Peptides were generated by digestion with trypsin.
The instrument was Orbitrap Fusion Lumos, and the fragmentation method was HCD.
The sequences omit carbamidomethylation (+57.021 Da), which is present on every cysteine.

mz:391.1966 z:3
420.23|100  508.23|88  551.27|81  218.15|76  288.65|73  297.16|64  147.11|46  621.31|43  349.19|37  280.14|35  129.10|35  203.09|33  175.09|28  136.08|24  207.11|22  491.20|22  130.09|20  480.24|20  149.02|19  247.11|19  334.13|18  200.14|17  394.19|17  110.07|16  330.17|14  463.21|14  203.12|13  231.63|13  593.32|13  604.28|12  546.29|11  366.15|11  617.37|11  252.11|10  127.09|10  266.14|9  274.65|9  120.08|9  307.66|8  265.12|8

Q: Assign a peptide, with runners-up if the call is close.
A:
- AAHNNLMAMAK (99%)

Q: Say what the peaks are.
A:
mz,ion
147.11,y1
218.15,y2
349.19,y3
420.23,y4
551.27,y5
394.19,b4
508.23,b5
621.31,b6
129.10,y1-H2O
130.09,y1-NH3
200.14,y2-H2O
491.20,b5-NH3
604.28,b6-NH3
480.24,a5
593.32,a6
175.09,internal MA-CO
203.09,internal MA
252.11,internal HN
334.13,internal MAM
110.07,imm(H)